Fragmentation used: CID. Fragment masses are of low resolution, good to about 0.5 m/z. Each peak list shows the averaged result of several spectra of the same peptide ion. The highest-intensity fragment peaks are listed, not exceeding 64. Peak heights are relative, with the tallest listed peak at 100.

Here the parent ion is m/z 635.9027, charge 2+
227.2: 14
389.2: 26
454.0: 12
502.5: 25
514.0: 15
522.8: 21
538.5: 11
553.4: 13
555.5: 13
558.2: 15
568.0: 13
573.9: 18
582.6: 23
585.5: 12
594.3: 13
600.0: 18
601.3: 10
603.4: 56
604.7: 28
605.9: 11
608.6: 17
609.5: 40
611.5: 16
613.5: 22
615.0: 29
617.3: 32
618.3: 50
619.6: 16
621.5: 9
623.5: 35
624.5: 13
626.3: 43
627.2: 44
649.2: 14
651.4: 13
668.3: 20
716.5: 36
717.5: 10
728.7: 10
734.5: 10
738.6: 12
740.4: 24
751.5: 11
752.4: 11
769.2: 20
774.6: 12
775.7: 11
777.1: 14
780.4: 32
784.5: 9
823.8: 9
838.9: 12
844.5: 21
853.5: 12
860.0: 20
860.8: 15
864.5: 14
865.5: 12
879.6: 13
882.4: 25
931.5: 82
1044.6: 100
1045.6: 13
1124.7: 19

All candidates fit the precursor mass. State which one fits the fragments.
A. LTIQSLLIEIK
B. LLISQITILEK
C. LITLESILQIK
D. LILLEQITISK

B, LLISQITILEK.

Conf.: confident, 99%
Matched peaks: {"y9": 1044.6, "y8": 931.5, "y5": 603.4, "precursor-H2O++": 627.2, "y6": 716.5, "y3": 389.2, "b8": 882.4, "y9++": 522.8, "y7": 844.5, "b6": 668.3, "b10": 1124.7, "b8-H2O": 864.5, "b2": 227.2, "y9 iso1": 1045.6, "b5": 555.5, "b6-NH3": 651.4, "b7-NH3": 752.4, "b7-H2O": 751.5, "y6 iso1": 717.5}